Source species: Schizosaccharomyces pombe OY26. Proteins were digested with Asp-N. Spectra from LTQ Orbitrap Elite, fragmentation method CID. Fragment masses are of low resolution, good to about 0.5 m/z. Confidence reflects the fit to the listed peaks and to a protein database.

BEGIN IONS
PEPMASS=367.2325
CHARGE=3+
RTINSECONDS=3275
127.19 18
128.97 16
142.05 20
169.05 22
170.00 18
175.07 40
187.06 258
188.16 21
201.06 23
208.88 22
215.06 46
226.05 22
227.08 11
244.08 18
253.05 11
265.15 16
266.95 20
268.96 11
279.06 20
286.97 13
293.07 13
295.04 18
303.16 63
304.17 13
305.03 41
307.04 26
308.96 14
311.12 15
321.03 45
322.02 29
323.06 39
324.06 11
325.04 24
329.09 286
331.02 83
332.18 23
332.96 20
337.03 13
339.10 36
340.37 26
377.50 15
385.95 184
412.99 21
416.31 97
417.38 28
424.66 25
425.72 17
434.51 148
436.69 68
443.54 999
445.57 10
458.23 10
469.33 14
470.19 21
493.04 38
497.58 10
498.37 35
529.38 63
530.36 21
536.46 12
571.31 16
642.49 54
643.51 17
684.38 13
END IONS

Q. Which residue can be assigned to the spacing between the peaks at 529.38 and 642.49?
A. The gap amounts to 113.11; the matching residue is leucine or isoleucine (L/I) at residue mass 113.08.

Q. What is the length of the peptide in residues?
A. Peptide length = 9 residues.

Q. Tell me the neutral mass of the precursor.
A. 1098.676 Da, from (m/z − 1.00728) × 3.

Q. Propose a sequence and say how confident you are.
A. DVDKLLLKR (prob. 99%)

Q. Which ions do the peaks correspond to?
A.
- y1, 175.07
- a2, 187.06
- b2, 215.06
- y2, 303.16
- y8+++, 329.09
- y6++, 385.95
- y3, 416.31
- y3 13C, 417.38
- y7-H2O++, 434.51
- y7++, 443.54
- y8++, 493.04
- y4, 529.38
- y4 13C, 530.36
- y5, 642.49
- y5 13C, 643.51